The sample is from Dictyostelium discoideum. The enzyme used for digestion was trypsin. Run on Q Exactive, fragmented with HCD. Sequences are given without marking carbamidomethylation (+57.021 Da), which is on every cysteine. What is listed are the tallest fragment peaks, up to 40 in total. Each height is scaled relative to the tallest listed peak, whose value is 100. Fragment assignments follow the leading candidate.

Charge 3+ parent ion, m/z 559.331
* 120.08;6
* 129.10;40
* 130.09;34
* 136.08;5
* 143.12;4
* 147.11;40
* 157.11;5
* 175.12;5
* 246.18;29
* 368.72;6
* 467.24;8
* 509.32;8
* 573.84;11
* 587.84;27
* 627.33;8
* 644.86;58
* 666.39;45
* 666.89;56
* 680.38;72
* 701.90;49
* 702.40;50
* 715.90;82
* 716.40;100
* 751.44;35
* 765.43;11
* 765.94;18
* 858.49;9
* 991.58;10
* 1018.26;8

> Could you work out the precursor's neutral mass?
By the relation M = (m/z − 1.00728) × 3, M is 1674.971 Da.

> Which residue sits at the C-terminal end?
It is lysine (K).

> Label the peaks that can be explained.
147.11 is y(1) +K, 246.18 is y(2) +V, 467.24 is b(3) +RFY, 368.72 is b(5) 2+ +IR, 587.84 is b(9) 2+, 644.86 is b(10) 2+ +N, 680.38 is b(11) 2+ +A, 715.90 is b(12) 2+ +A, 765.43 is b(13) 2+ +V, 129.10 is y(1)-H2O, 130.09 is y(1)-NH3, 120.08 is Imm-F, 136.08 is Imm-Y, 716.40 is b(12) 2+ 13C, 765.94 is b(13) 2+ 13C

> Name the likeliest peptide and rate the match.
{"RFYIRPIVENAAVK": "almost certain, 99%"}

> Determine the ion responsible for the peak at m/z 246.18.
m/z 246.18, ion y(2), the last 2 residues (VK), charge 1+.

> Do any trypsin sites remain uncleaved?
Yes, 1: after R1.

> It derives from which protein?
Small ribosomal subunit protein eS26 (rps26, Q54TL8), residues 38 to 51.

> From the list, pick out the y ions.
y1 and y2.